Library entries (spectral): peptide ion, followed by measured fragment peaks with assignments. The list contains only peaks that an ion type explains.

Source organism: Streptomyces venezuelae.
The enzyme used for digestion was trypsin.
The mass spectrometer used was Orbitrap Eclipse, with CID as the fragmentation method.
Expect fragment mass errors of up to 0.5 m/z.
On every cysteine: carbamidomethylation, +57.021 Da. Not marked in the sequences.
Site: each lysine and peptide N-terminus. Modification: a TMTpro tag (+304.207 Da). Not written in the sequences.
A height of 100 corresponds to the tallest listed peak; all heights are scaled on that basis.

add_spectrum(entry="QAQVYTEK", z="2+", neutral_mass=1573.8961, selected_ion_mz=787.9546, peak_list={433.34: (30, "b1"), 451.37: (40, "y1"), 504.34: (23, "b2"), 580.48: (16, "y2"), 632.45: (39, "b3"), 681.48: (43, "y3"), 703.48: (7, "a4"), 731.48: (74, "b4"), 779.20: (100, "p-H2O 2+"), 844.56: (69, "y4"), 894.60: (36, "b5"), 943.62: (38, "y5"), 995.71: (19, "b6"), 1071.73: (26, "y6"), 1106.68: (10, "b7-H2O"), 1124.74: (48, "b7"), 1142.70: (66, "y7")})
Reliability: 99%

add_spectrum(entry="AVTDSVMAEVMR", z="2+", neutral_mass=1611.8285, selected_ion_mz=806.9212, peak_list={376.29: (25, "b1"), 388.26: (20, "y3-NH3"), 405.32: (25, "y3"), 475.32: (23, "b2"), 576.51: (23, "b3"), 691.47: (100, "b4"), 692.46: (55, "b4 M+1"), 736.24: (21, "y6"), 922.63: (80, "y8"), 1138.62: (23, "y10")})
Reliability: 99%